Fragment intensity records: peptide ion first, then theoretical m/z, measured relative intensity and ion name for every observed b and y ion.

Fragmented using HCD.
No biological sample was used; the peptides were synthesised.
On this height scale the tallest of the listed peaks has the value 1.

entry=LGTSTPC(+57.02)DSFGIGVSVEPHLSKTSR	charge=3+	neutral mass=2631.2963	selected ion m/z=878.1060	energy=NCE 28
1087.039[1.00] = y20 2+ | 925.521[0.39] = y8 | 463.264[0.15] = y8 2+ | 1054.564[0.15] = y9 | 1240.664[0.14] = y11 | 1396.754[0.14] = y13 | 272.160[0.10] = b3 | 1038.513[0.10] = y19 2+
578.326[0.09] = y5 | 698.881[0.09] = y13 2+ | 900.984[0.09] = y17 2+ | 958.497[0.09] = y18 2+ | 1137.563[0.09] = y21 2+ | 620.836[0.08] = y11 2+ | 783.934[0.08] = y15 2+ | 171.113[0.06] = b2
691.410[0.06] = y6 | 857.468[0.06] = y16 2+ | 175.119[0.05] = y1 | 1153.632[0.05] = y10 | 1181.079[0.05] = y22 2+ | 363.199[0.04] = y3 | 460.240[0.04] = b5 | 1566.860[0.04] = y15
414.738[0.03] = y7 2+ | 491.294[0.03] = y4 | 1260.113[0.03] = y24 2+ | 1509.838[0.03] = y14

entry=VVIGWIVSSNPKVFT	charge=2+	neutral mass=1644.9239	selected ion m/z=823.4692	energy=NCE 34
199.144[1.00] = b2 | 591.350[0.57] = y5 | 555.329[0.30] = b5 | 369.250[0.27] = b4 | 978.525[0.27] = y9 | 879.457[0.19] = y8 | 1334.710[0.18] = y12 | 1091.609[0.17] = y10
267.134[0.14] = y2 | 668.413[0.12] = b6 | 312.228[0.07] = b3 | 705.393[0.07] = y6 | 1447.794[0.07] = y13 | 792.425[0.06] = y7 | 494.297[0.05] = y4 | 1277.689[0.05] = y11
120.066[0.04] = y1 | 1379.805[0.04] = b13 | 767.481[0.03] = b7 | 366.202[0.01] = y3

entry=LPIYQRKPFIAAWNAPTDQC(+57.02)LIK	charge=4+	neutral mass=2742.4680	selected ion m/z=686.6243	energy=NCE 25
487.752[1.00] = y8 2+ | 974.498[0.98] = y8 | 849.978[0.85] = b14 2+ | 885.496[0.61] = b15 2+ | 566.987[0.34] = b14 3+ | 792.956[0.34] = b13 2+ | 699.916[0.20] = b12 2+ | 590.667[0.18] = b15 3+
877.445[0.17] = y7 | 523.271[0.11] = y9 2+ | 776.397[0.11] = y6 | 528.973[0.09] = b13 3+ | 147.113[0.07] = y1 | 1045.535[0.07] = y9 | 661.370[0.05] = y5 | 211.144[0.04] = b2
260.197[0.04] = y2 | 324.228[0.03] = b3 | 664.398[0.03] = b11 2+ | 487.292[0.02] = b4 | 533.312[0.02] = y4 | 615.350[0.02] = b5 | 628.879[0.02] = b10 2+ | 673.332[0.02] = y11 2+
771.451[0.02] = b6

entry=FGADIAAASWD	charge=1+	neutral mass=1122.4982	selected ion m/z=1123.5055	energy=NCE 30
391.161[1.00] = b4 | 575.282[0.32] = b6 | 646.320[0.29] = b7 | 320.124[0.22] = y2 | 504.245[0.18] = b5 | 276.134[0.14] = b3 | 549.230[0.12] = y5 | 717.357[0.12] = b8
205.097[0.11] = b2 | 620.267[0.11] = y6 | 478.193[0.10] = y4 | 804.389[0.08] = b9 | 733.352[0.07] = y7 | 407.156[0.05] = y3

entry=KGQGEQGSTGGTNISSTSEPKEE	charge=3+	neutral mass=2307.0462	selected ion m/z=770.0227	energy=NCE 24
502.251[1.00] = y4 | 658.315[0.92] = b14 2+ | 993.437[0.88] = y9 | 601.773[0.44] = b13 2+ | 906.405[0.40] = y8 | 718.325[0.30] = y6 | 701.831[0.26] = b15 2+ | 819.373[0.21] = y7
544.752[0.16] = b12 2+ | 1202.540[0.14] = b13 | 631.293[0.13] = y5 | 873.406[0.13] = b9 | 1088.497[0.11] = b12 | 1106.521[0.11] = y10 | 148.060[0.09] = y1 | 772.358[0.09] = b8
903.909[0.09] = b19 2+ | 1081.004[0.09] = b22 2+ | 628.305[0.08] = b6 | 987.449[0.08] = b11 | 685.326[0.06] = b7 | 930.428[0.06] = b10 | 405.198[0.05] = y3 | 494.228[0.05] = b11 2+
500.246[0.05] = b5 | 1220.564[0.05] = y11 | 1315.624[0.05] = b14 | 497.222[0.04] = y9 2+ | 553.764[0.04] = y10 2+ | 768.855[0.04] = y15 2+ | 277.103[0.03] = y2 | 410.190[0.03] = y7 2+
610.786[0.03] = y11 2+ | 745.348[0.03] = b16 2+ | 795.871[0.03] = b17 2+ | 812.371[0.03] = y16 2+ | 839.387[0.03] = b18 2+ | 314.182[0.02] = b3 | 465.717[0.02] = b10 2+ | 661.310[0.02] = y12 2+
1016.483[0.02] = b21 2+

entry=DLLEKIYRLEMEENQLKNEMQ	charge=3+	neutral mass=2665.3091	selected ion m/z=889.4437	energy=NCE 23
147.076[1.00] = y1 | 1260.627[0.32] = b20 2+ | 1195.107[0.28] = b19 2+ | 952.975[0.21] = b15 2+ | 1009.517[0.18] = b16 2+ | 229.118[0.17] = b2 | 767.403[0.17] = b12 2+ | 1098.543[0.17] = y17 2+
1073.564[0.16] = b17 2+ | 1163.064[0.14] = y18 2+ | 278.117[0.13] = y2 | 342.202[0.12] = b3 | 712.424[0.12] = b6 | 977.953[0.12] = y15 2+ | 471.245[0.10] = b4 | 896.422[0.10] = y14 2+
649.297[0.09] = y5 | 831.924[0.09] = b13 2+ | 516.298[0.08] = b8 2+ | 521.202[0.07] = y4

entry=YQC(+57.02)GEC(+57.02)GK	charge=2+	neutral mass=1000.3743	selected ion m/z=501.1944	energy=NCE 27
710.260[1.00] = y6 | 292.129[0.35] = b2 | 550.229[0.22] = y5 | 364.165[0.09] = y3 | 419.663[0.08] = y7 2+ | 838.318[0.08] = y7 | 452.160[0.05] = b3 | 204.134[0.04] = y2
355.633[0.03] = y6 2+ | 147.113[0.02] = y1

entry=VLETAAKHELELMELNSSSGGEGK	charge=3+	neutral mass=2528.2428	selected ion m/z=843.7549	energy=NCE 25
822.359[1.00] = y9 | 708.316[0.67] = y8 | 1064.485[0.67] = y11 | 935.443[0.56] = y10 | 213.160[0.44] = b2 | 667.869[0.44] = b12 2+ | 797.911[0.44] = b14 2+ | 611.327[0.33] = b11 2+
733.390[0.33] = b13 2+ | 1195.526[0.33] = y12 | 147.113[0.22] = y1 | 204.134[0.22] = y2 | 534.252[0.22] = y6 | 621.284[0.22] = y7 | 854.453[0.22] = b15 2+ | 1070.533[0.22] = b20 2+
1094.531[0.22] = y21 2+ | 342.202[0.11] = b3 | 447.220[0.11] = y5 | 546.806[0.11] = b10 2+ | 911.474[0.11] = b16 2+ | 998.506[0.11] = b18 2+ | 1008.489[0.11] = y19 2+ | 1221.647[0.11] = b11

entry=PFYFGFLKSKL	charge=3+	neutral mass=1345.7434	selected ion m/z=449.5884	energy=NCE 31
245.128[1.00] = b2 | 475.324[0.98] = y4 | 792.498[0.93] = y7 | 939.566[0.78] = y8 | 551.818[0.65] = y9 2+ | 470.287[0.61] = y8 2+ | 588.408[0.57] = y5 | 347.229[0.52] = y3
408.192[0.48] = b3 | 625.353[0.46] = y10 2+ | 612.282[0.37] = b5 | 132.102[0.33] = y1 | 260.197[0.24] = y2 | 294.708[0.22] = y5 2+ | 735.476[0.20] = y6 | 759.350[0.20] = b6
396.753[0.15] = y7 2+ | 368.242[0.11] = y6 2+ | 608.332[0.11] = b10 2+ | 555.260[0.09] = b4 | 1102.630[0.09] = y9 | 238.166[0.04] = y4 2+

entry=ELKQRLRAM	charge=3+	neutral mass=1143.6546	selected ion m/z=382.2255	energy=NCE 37
451.771[1.00] = y7 2+ | 387.724[0.51] = y6 2+ | 490.281[0.26] = y4 | 508.313[0.25] = y8 2+ | 150.058[0.18] = y1 | 498.309[0.14] = b8 2+ | 323.694[0.13] = y5 2+ | 377.197[0.12] = y3
462.791[0.10] = b7 2+ | 221.095[0.05] = y2